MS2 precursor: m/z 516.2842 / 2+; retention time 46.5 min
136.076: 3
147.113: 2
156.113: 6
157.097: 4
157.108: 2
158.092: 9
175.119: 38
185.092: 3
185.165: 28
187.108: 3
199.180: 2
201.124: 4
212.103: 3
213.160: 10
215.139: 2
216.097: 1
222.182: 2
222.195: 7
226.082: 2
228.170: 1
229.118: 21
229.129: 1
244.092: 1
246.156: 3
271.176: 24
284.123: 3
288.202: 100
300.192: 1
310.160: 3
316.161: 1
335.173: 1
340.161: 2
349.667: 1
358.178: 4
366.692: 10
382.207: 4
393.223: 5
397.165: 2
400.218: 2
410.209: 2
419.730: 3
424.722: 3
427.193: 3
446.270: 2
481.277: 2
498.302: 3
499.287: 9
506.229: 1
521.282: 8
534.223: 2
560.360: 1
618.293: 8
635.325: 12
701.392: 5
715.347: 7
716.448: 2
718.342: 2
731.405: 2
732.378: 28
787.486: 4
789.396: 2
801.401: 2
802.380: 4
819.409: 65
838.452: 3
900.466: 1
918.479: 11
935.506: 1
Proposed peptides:
1) IVSPNQFAR	secure
Chemical formula: C46H74N14O13
Calculated mass: 1030.5560 Da
Intensity explained: 53%
Backbone bonds with an ion: 8 of 8
Fragment ions: y_1 at 175.119, y_2 at 246.156, y_3 at 393.223, y_4 at 521.282, y_5 at 635.325, y_6 at 732.378, y_6^2+ at 366.692, y_7 at 819.409, y_7^2+ at 410.209, y_8 at 918.479, b_2 at 213.160, b_3 at 300.192, y_1-H2O at 157.108, y_1-NH3 at 158.092, y_2-NH3 at 229.129, y_5-NH3 at 618.293, y_6-NH3 at 715.347, y_6-NH3^2+ at 358.178, y_7-H2O at 801.401, y_7-NH3 at 802.380, y_8-H2O at 900.466, a_2 at 185.165, int. SP-CO at 157.097, int. SP at 185.092, int. VS at 187.108, int. PN at 212.103, int. PNQ at 340.161, int. SPNQ at 427.193

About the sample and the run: In terms of species, the sample is from Cajanus cajan. Sample details: material: leaf. The digest was prepared with trypsin. Spectra were acquired on Q Exactive HF.